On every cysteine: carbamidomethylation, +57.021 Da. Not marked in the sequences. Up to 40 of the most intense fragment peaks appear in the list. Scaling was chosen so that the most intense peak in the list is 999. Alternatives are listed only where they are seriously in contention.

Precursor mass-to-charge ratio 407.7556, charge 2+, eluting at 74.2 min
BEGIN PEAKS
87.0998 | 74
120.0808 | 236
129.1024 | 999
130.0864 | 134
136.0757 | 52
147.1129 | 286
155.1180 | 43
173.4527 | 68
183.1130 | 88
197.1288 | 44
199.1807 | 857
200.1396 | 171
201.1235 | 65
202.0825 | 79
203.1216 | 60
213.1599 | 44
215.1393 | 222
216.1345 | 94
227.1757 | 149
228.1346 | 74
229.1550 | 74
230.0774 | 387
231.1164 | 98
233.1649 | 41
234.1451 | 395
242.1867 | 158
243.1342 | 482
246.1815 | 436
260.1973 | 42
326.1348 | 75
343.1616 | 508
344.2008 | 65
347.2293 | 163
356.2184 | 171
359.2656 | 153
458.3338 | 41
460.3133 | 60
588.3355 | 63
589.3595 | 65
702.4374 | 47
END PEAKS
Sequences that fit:
* LLNDLKV | tentative
* NLDLIVK | speculative
Fragment matches, taking the likeliest candidate: 246.1815 y2 | 359.2656 y3 | 588.3355 y5 | 227.1757 b2 | 229.1550 y2-NH3 | 199.1807 a2 | 343.1616 internal LND

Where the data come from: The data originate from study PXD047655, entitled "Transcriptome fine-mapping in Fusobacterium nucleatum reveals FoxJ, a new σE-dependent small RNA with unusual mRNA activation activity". Taxon: Fusobacterium nucleatum subsp. nucleatum ATCC 23726. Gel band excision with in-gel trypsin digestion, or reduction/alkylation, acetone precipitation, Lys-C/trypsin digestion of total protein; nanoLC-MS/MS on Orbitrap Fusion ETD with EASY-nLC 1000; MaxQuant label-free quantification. Recorded for this sample: strain: ATCC 23726; material: cells; genome: NZ_CP028109.1. The peptides result from digestion with trypsin. Instrument: Orbitrap Fusion, HCD.